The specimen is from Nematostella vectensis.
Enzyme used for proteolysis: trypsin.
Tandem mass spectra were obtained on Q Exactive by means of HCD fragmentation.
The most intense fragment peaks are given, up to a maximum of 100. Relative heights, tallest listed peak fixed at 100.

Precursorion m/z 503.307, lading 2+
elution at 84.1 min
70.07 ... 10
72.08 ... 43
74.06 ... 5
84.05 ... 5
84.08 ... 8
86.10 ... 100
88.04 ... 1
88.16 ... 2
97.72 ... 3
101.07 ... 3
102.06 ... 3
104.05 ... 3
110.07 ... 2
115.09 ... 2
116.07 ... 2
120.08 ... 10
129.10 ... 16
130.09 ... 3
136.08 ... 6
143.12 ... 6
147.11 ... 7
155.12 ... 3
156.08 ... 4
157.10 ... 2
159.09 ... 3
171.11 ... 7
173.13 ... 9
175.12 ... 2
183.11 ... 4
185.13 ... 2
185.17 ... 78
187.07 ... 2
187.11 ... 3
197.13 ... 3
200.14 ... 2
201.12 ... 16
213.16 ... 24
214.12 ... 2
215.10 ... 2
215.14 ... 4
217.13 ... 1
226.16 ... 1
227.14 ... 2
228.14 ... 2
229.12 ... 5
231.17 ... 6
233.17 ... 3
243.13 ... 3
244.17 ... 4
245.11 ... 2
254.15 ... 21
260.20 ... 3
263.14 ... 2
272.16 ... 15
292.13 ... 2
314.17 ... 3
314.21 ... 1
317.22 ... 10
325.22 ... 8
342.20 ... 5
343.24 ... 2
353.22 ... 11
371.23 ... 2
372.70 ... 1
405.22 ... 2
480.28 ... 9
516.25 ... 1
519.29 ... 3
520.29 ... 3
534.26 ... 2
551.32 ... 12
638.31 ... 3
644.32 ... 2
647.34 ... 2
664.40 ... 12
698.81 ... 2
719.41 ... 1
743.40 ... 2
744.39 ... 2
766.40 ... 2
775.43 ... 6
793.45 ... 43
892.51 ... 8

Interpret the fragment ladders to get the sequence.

Precursor record: m/z 503.307 | charge 2+ | neutral mass 1004.599 Da.

Reading the y ions from the C-terminus, with water plus a proton (19.018) as the start:
y1 147.11: +128.09 = K
y2 260.20: +113.09 = L/I
y3 317.22: +57.02 = G
y4 480.28: +163.06 = Y
y5 551.32: +71.04 = A
y6 664.40: +113.08 = L/I
y7 793.45: +129.05 = E
y8 892.51: +99.06 = V
Whole peptide (MH+) minus the last y ion: 113.10 = L/I

b ladder, read from the N-terminal end, beginning with a proton (1.007):
b2 213.16: +212.15 = possibly L/I + V
b3 342.20: +129.04 = E

Answer: the peptide is LVEIAYGLK, with calculated mass 1004.591 Da. The steps do not tell L from I, so the letters chosen there are not shown by the ladders.

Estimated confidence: 0.99
Peaks accounted for: imm V at 72.08, imm E-H2O at 84.05, imm K-NH3 at 84.08, imm L/I at 86.10, imm E at 102.06, y1-H2O at 129.10, y1-NH3 at 130.09, imm Y at 136.08, internal GL-CO at 143.12, y1 at 147.11, internal GL at 171.11, internal IA at 185.13, a2 at 185.17, internal VE-CO at 201.12, b2 at 213.16, internal EI-CO at 215.14, internal VE at 229.12, internal EI at 243.13, y2 at 260.20, internal AYG at 292.13, internal EIA at 314.17, a3 at 314.21, y3 at 317.22, b3 at 342.20, internal IAYG at 405.22, y4 at 480.28, y5 at 551.32, y6 at 664.40, y7-H2O at 775.43, y7 at 793.45, y8 at 892.51